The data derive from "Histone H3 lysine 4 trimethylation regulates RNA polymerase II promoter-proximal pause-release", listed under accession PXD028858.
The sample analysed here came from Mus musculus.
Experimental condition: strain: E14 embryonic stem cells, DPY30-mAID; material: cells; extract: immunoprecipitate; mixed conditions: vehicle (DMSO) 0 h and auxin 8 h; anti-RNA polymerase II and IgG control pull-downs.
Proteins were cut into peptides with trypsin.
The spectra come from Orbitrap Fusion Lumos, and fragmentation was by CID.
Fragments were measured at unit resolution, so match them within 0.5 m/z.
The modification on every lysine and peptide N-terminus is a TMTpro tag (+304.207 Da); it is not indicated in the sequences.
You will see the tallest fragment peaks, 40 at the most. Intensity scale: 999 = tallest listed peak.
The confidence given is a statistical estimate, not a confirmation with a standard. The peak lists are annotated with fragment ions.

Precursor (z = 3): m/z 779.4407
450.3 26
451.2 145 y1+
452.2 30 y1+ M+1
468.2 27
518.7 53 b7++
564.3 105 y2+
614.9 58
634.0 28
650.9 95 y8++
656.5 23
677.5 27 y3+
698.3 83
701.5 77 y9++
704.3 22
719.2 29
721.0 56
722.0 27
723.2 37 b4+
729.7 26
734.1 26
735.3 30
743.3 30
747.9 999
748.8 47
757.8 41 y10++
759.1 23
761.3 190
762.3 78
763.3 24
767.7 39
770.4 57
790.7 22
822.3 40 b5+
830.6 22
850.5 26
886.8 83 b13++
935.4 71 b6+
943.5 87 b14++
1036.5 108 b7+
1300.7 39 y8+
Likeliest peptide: TPGYVITPYTM[Oxidation]DLLK [0.99]
Modifications: oxidation on M11
Elemental formula: C96[13C]14H176N18[15N]4O30S
Monoisotopic mass: 2335.2995 Da
Error: +0.3 ppm
Matched intensity: 34%
Backbone bonds with an ion: 7 of 14
Source protein: Glutamine--tRNA ligase (Qars1, Q8BML9)
Protein positions: 240-254
Neutral mass: 2335.300 Da
Order taken from the database: T1-Y4, P8-D12